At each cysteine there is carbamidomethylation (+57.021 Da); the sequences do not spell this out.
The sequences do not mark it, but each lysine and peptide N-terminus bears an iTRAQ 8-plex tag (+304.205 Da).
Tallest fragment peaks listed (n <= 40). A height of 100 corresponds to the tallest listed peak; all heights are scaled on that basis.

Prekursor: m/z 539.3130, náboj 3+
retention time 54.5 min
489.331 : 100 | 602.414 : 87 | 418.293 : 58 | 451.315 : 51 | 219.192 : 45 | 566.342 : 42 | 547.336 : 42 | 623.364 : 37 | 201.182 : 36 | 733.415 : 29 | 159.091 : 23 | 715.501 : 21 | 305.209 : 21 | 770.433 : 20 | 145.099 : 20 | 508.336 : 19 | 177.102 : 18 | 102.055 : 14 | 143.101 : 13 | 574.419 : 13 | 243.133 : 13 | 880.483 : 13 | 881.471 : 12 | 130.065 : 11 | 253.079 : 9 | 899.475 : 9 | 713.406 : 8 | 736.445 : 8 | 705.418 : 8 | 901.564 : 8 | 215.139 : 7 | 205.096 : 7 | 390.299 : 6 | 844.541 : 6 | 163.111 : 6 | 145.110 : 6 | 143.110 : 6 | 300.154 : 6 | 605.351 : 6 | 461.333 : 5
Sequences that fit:
  IEWFLN(deam)GK (0.50)
  IEWFIN(deam)GK (0.50)
These differ only by I and L, which have the same mass.
Precursor neutral mass: 1614.917 Da
Peak assignments for the leading candidate: immonium E = 102.06; immonium W = 159.09; cleaved tag = 305.21; a1 = 390.30; b1 = 418.29; y1 = 451.32; y2 = 508.34; b2 = 547.34; y3-H2O = 605.35; y3 = 623.36; a3 = 705.42; b3 = 733.42; y4 = 736.45; b4 = 880.48

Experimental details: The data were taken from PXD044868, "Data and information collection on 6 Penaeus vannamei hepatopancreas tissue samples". Source species: Penaeus vannamei. Experimental condition: material: hepatopancreas; treatment: white spot syndrome virus infection; time: 12 h post infection. Protein cleavage by trypsin. Tandem mass spectra were obtained on Q Exactive HF.